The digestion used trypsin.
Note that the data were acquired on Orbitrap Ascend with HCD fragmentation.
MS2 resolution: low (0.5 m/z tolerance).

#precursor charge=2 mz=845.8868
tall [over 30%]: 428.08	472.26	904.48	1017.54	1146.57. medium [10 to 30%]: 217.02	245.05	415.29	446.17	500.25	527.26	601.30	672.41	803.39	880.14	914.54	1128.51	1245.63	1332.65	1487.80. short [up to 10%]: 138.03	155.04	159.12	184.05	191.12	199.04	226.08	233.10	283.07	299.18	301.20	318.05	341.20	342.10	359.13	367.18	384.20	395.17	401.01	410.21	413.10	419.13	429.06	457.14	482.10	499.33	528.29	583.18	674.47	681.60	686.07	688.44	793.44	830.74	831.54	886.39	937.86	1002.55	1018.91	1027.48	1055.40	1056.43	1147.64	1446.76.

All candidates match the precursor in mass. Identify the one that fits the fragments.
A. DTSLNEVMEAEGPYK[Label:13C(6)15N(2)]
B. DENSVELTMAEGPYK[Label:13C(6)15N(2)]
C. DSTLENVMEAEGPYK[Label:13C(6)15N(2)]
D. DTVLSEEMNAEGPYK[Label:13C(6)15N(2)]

DENSVELTMAEGPYK[Label:13C(6)15N(2)], labeled B.

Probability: 99%
Ion assignments: 155.04 (y1); 318.05 (y2); 415.29 (y3); 472.26 (y4); 601.30 (y5); 672.41 (y6); 803.39 (y7); 904.48 (y8); 1017.54 (y9); 1146.57 (y10); 1245.63 (y11); 1332.65 (y12); 1446.76 (y13); 245.05 (b2); 359.13 (b3); 446.17 (b4); 138.03 (y1-NH3); 301.20 (y2-NH3); 886.39 (y8-H2O); 500.25 (y9-H2O^2+); 1128.51 (y10-H2O); 341.20 (b3-H2O); 428.08 (b4-H2O); 527.26 (b5-H2O); 1002.55 (b9-NH3); 217.02 (a2); 1147.64 (y10 M+1)